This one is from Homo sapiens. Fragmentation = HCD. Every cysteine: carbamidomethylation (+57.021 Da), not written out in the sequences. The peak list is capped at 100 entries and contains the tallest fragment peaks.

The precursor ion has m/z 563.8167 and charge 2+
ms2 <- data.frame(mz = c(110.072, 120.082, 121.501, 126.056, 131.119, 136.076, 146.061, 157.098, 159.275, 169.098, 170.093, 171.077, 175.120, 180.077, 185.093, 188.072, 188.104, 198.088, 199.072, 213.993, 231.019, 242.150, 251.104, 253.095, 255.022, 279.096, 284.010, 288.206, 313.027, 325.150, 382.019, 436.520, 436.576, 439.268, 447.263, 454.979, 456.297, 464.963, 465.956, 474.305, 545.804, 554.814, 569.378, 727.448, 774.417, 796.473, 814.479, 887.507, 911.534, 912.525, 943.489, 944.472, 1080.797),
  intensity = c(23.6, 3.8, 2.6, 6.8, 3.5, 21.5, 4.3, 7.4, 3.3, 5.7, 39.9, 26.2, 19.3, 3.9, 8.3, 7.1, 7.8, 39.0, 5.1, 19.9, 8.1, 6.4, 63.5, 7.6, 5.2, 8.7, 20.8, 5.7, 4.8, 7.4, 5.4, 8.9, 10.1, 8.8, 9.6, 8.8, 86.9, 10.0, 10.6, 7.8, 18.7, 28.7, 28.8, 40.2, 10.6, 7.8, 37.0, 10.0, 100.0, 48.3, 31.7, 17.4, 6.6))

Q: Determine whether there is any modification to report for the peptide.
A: The answer is no.

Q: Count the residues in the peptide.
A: Length: 11 residues.

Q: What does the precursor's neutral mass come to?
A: Computed: 1125.619 Da. Method: (m/z − 1.00728) × 2.

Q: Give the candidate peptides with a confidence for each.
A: QSPSGTLPALR
Estimated confidence: 0.99

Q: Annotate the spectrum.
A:
- 911.534: y9
- 456.297: y4
- 727.448: y7
- 198.088: b2-H2O
- 814.479: y8
- 569.378: y5
- 554.814: precursor-H2O++
- 175.120: y1
- 447.263: y9-H2O++
- 439.268: y4-NH3
- 185.093: internal-SP
- 796.473: y8-H2O
- 188.104: a2
- 157.098: internal-SP-CO
- 288.206: y2
- 169.098: internal-PA
- 199.072: b2-NH3

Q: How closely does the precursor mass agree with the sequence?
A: The theoretical value, m/z 563.8144, yields a relative error of +4.1 ppm.

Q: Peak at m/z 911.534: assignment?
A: Identity of m/z 911.534: y9 - the last 9 residues (PSGTLPALR), charge 1+.